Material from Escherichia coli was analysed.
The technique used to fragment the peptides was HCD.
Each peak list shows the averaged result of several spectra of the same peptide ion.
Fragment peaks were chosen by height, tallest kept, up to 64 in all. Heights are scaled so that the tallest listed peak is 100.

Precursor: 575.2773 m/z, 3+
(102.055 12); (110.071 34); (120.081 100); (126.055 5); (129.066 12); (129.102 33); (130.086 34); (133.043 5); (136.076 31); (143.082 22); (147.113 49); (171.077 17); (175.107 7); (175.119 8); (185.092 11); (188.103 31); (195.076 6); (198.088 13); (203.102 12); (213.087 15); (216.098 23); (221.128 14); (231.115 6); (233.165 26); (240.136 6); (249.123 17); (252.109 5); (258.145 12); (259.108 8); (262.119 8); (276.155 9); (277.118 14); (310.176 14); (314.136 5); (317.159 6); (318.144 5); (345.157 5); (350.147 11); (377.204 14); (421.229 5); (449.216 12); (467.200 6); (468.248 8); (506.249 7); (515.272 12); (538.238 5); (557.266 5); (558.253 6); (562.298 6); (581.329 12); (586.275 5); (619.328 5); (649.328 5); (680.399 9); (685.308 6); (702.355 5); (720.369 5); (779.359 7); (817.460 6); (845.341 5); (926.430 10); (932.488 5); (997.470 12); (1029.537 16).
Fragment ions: imm. E at 102.055; imm. H at 110.071; imm. F at 120.081; y(1)-H2O at 129.102; y(1)-NH3 at 130.086; imm. Y at 136.076; y(1) at 147.113; internal-TT-CO at 175.107; internal-PD-CO at 185.092; internal-TT at 203.102; internal-PD at 213.087; internal-TF-CO at 221.128; internal-TF-H2O at 231.115; internal-TF at 249.123; internal-FE-H2O at 259.108; internal-FE at 277.118; y(2) at 310.176; internal-TPD at 314.136; internal-PDH at 350.147; internal-PDHV at 449.216; y(4) at 468.248; y(9)^2 at 515.272; internal-PDHVL at 562.298; y(5) at 581.329; internal-PDHVLS at 649.328; y(6) at 680.399; y(7) at 817.460; y(8) at 932.488; y(9) at 1029.537
Suggested sequence: N[Deamidated]TFETTPDHVLSAYK
Certainty: 99%
Modifications: deamidation on N1
Chemical formula: C77H114N18O27
Intensity explained: 61%
Organism: Escherichia coli
Residues whose order the peaks leave open: N1-T6, S12-A13